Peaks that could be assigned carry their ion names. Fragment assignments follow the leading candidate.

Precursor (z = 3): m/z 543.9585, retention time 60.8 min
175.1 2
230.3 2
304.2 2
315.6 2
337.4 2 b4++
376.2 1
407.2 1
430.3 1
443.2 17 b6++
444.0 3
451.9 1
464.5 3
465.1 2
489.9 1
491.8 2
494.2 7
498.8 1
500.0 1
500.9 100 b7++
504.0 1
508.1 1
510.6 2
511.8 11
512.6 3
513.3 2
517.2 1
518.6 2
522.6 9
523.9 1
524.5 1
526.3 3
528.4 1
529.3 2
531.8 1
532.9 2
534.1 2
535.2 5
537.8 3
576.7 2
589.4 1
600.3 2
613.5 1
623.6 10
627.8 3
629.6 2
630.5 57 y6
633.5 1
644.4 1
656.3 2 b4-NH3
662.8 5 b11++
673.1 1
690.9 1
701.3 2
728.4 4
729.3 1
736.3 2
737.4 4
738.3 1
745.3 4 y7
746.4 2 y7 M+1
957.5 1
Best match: [TMT6plex]-ISSRPDDPGVAMR
Match probability: 0.99
Next best: n/a
Formula: C65[13C]4H117N20[15N]O22S; Calculated mass: 1628.8507 Da; Precursor mass error: +1.8 ppm; Intensity explained: 60%; Backbone bonds with an ion: 4 of 12; Source protein: Serine/threonine-protein phosphatase (PAPYR_3750, A0ABQ8UTG4); Residues: 269-281; Organism: Paratrimastix pyriformis; Stretches of unproven order: I1-R4, P5-D6, P8-A11, M12-R13

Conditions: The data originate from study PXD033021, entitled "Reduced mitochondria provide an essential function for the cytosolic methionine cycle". Taxon: Paratrimastix pyriformis. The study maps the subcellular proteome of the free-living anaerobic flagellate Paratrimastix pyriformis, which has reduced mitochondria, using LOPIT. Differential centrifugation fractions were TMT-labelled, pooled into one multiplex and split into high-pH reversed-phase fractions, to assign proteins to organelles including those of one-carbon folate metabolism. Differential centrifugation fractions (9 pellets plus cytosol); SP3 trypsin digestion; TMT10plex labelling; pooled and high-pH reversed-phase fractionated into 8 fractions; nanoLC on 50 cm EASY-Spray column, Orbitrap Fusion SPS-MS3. Conditions of this sample: material: cells; tmt channels: differential centrifugation subcellular fractions (LOPIT). Peptides were produced with trypsin as the protease. Tandem mass spectra were obtained on Orbitrap Fusion by means of CID fragmentation. Low-resolution MS/MS; allow 0.5 m/z on fragment masses.